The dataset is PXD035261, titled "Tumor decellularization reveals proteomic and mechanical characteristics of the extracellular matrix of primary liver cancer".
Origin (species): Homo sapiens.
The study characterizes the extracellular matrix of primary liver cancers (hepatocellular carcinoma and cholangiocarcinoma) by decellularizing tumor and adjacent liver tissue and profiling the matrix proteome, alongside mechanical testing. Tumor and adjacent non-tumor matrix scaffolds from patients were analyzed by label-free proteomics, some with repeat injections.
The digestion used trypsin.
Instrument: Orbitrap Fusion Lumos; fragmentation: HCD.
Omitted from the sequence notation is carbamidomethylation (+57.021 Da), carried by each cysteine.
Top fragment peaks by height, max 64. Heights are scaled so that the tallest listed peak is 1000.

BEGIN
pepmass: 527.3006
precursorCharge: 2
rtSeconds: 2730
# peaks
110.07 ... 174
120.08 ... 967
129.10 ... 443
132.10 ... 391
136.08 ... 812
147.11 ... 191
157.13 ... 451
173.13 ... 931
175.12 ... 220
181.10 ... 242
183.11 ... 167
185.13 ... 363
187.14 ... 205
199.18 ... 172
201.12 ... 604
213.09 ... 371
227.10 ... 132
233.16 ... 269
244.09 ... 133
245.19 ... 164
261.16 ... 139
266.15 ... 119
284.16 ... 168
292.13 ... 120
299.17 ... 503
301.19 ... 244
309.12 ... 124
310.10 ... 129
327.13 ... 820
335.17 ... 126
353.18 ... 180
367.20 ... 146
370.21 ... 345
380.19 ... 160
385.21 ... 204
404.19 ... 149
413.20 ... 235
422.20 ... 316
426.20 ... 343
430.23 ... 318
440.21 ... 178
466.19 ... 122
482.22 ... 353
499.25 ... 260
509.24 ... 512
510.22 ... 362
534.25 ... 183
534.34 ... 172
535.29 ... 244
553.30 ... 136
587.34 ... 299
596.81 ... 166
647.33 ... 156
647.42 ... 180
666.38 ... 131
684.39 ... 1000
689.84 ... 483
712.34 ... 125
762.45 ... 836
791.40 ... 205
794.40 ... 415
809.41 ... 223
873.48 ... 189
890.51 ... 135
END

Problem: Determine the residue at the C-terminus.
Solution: Leucine or isoleucine (L/I)

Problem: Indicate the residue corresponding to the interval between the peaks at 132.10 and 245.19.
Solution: The gap amounts to 113.09; the matching residue is leucine or isoleucine (L/I) at residue mass 113.08.

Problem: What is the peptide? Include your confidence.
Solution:
  ALNAPPGTSLI - 0.99

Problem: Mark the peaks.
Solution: y1 132.10; a2 157.13; b2 185.13; y2 245.19; int. APP 266.15; b3 299.17; b4-NH3 353.18; b4 370.21; int. NAPP 380.19; int. PPGTS 440.21; int. PPGTSL 553.30; y6 587.34; y7-H2O 666.38; y7 684.39; b9-H2O 791.40; b9 809.41

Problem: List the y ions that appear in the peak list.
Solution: y1, y2, y6 and y7.

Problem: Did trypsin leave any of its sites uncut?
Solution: No site was missed.